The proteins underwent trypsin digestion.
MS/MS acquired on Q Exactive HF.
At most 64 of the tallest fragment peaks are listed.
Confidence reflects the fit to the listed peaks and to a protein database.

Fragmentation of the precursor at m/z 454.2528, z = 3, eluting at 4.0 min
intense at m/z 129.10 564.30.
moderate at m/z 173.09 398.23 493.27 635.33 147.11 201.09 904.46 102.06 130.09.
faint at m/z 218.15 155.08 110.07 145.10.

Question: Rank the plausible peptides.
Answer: AEKKPATAASSTAK [99%]

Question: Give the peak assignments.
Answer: 102.06 immonium E; 129.10 y1-H2O; 130.09 y1-NH3; 147.11 y1; 173.09 a2; 201.09 b2; 218.15 y2; 493.27 y5; 564.30 y6; 635.33 y7; 904.46 y10

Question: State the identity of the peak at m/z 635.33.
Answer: Ion y7 is the peak at m/z 635.33: the last 7 residues (AASSTAK), charge 1+.

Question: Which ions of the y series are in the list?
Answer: y1, y2, y5, y6, y7 and y10.